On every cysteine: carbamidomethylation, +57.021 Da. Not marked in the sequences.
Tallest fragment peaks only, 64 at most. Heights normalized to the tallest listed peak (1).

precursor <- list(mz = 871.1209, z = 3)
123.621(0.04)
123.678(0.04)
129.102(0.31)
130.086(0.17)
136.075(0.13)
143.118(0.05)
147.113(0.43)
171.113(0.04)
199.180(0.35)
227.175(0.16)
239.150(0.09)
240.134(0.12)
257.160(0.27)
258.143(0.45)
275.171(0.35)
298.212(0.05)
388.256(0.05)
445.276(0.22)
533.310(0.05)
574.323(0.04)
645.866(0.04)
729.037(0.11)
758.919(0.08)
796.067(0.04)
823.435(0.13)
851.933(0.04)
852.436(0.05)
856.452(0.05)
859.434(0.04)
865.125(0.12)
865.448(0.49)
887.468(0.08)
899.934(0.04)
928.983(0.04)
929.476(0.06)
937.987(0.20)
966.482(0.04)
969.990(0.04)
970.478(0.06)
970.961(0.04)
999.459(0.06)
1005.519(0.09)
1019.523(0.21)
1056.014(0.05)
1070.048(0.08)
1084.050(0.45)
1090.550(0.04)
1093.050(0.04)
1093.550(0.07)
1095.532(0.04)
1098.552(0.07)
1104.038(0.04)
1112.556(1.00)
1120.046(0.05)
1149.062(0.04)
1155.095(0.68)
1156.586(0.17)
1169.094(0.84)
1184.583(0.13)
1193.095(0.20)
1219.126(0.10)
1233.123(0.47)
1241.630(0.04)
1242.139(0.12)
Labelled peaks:
- y1 +K, 147.113
- y2 +Q, 275.171
- y3 +I, 388.256
- y4 +G, 445.276
- y5 +E, 574.323
- y9, 966.482
- y10 +E, 1095.532
- y20++, 1093.050
- y22++ +AE, 1193.095
- b2 +LI, 227.175
- b3 +A, 298.212
- b10++, 533.310
- b12++ +PQ, 645.866
- b14++ +PE, 758.919
- b15++ +E, 823.435
- b17++ +GA, 887.468
- b18++ +T, 937.987
- b19++ +Y, 1019.523
- b20++ +E, 1084.050
- b21++ +G, 1112.556
- b22++ +I, 1169.094
- b23++ +Q, 1233.123
- y1-H2O, 129.102
- y1-NH3, 130.086
- y2-H2O, 257.160
- y2-NH3, 258.143
- y17-NH3++, 969.990
- y18-NH3++, 1005.519
- y19-NH3++, 1056.014
- y21-NH3++, 1149.062
- y22-NH3++, 1184.583
- b18-H2O++, 928.983
- b18-NH3++, 929.476
- b21-NH3++, 1104.038
- a2, 199.180
- p-H2O+++, 865.125
- p-NH3+++, 865.448
- internal-GI-CO, 143.118
- internal-GI, 171.113
- Imm-Y, 136.075
- y20++ isotope, 1093.550
Plausible peptides: {"LIAEGTAPRRPQPEEGATYEGIQK": 0.99}
Modified residues: none | Elemental formula: C113H183N33O38 | Calculated mass: 2610.3402 Da | Error: +0.3 ppm | Intensity explained: 79% | Bonds covered: 14 of 23 | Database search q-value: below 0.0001 | Organism: Mus musculus | Precursor neutral mass: 2610.341 Da

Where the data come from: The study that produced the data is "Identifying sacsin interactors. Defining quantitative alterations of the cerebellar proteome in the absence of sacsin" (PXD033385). The study's record names Homo sapiens and Mus musculus. Sample conditions: strain: C57BL/6; material: cerebellum; genotype: wild type; extract: whole tissue lysate (8 M urea); method: Orbitrap Exploris 480. Proteins were digested with trypsin. Dissociation method: HCD.